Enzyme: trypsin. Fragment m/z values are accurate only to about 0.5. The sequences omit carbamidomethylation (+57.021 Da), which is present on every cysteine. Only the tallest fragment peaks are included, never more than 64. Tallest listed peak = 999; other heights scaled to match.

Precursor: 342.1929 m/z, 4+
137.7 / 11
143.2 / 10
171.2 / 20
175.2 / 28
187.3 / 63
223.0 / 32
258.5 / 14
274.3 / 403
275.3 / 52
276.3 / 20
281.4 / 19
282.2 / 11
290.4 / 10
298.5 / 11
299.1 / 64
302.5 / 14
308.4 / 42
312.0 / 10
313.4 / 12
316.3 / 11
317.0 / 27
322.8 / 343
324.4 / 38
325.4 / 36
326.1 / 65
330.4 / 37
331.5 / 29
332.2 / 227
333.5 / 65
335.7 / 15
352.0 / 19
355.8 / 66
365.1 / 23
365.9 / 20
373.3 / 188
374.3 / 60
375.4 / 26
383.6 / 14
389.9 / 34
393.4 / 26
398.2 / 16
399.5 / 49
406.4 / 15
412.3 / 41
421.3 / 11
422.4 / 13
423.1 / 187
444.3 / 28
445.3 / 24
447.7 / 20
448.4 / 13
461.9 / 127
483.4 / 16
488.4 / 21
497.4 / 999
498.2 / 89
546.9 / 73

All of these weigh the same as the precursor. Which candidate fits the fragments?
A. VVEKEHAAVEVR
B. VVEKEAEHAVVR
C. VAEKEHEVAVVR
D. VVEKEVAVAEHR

Choice C, VAEKEHEVAVVR. Matched b and y fragment ions: 9 for A, 18 for B, 20 for C and 6 for D.

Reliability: confident
Peak identities: 175.2 [y1], 274.3 [y2], 373.3 [y3], 444.3 [y4], 423.1 [y11^3], 171.2 [b2], 461.9 [b8^2], 497.4 [b9^2], 332.2 [b9^3], 374.3 [y3 iso1]